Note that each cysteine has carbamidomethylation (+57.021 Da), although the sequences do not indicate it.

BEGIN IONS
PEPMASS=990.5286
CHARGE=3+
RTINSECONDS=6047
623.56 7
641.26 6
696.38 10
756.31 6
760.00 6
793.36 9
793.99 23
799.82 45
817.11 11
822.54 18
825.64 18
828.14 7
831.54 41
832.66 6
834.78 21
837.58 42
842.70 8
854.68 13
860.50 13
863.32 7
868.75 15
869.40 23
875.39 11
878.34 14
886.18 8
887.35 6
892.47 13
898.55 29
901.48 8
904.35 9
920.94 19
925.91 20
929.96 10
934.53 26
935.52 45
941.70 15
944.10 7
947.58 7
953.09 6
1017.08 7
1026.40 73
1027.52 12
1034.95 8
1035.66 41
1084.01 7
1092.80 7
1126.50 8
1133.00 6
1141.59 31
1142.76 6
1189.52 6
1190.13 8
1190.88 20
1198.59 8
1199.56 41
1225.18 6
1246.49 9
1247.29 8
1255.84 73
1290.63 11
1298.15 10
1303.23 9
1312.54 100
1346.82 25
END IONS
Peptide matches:
- DAANRPALAKLLRYNSLNSPDDLISLE 90%
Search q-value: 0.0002
Protein match: Heat shock protein 90 homolog (swo1, P41887)
Residues: 427-453
Neutral mass: 2968.564 Da
Annotation: 901.48 = y8 | 868.75 = y15++ | 696.38 = b7 | 834.78 = b15++ | 878.34 = b16++ | 934.53 = b17++ | 1034.95 = b19++ | 1141.59 = b21++ | 799.82 = b22+++ | 941.70 = b26+++ | 825.64 = b15-H2O++

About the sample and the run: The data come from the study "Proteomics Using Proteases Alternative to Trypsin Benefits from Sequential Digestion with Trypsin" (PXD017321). Taxon: Schizosaccharomyces pombe OY26. Sample details: strain: oy26; material: whole cell lysate; extract: in-gel digest with AspN. Proteolysis was carried out with Asp-N. Fragment spectra were generated by CID and measured on LTQ Orbitrap Elite. Fragments were measured at unit resolution, so match them within 0.5 m/z.